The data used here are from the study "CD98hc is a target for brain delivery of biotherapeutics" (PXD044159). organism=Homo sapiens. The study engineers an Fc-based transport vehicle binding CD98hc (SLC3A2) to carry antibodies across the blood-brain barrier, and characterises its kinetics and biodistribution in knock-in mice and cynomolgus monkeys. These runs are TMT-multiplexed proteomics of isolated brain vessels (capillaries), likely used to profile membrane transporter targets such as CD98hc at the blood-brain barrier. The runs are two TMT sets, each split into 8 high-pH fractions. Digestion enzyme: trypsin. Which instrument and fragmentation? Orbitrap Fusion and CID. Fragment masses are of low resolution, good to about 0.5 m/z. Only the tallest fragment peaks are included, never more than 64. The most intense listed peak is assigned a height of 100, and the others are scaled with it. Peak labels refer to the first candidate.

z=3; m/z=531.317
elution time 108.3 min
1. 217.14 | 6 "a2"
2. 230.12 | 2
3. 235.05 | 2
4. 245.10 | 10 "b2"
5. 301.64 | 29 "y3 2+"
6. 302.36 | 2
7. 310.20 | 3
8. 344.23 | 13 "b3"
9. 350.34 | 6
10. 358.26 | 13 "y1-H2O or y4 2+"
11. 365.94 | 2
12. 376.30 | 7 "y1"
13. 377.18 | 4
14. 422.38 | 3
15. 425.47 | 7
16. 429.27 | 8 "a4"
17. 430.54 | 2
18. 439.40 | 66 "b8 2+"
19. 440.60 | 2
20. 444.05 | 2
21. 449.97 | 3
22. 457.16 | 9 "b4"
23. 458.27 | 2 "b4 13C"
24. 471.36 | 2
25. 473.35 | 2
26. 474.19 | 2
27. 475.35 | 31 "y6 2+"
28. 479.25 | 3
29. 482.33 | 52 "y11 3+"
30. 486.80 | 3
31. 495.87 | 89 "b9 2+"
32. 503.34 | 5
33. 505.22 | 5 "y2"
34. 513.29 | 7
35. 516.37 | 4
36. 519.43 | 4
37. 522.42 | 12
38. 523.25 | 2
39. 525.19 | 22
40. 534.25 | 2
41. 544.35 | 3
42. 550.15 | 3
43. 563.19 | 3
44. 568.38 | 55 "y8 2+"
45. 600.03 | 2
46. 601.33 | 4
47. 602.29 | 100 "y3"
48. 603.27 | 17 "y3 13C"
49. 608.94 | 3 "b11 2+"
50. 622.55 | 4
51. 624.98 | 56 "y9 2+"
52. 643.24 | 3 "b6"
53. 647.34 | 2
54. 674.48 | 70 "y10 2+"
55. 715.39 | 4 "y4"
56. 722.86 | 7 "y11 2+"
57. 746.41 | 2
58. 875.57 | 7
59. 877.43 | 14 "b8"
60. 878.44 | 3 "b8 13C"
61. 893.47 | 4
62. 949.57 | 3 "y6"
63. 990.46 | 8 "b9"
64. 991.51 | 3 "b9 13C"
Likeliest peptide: FPVISVPHLPEK[TMT6plex]
Confidence: 99%
Theoretical neutral mass: 1590.9337 Da | Intensity explained: 83% | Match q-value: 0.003 | From protein: Sorting nexin-18 (SNX18, Q96RF0) | Position in protein: 327-338 | Neutral mass: 1590.929 Da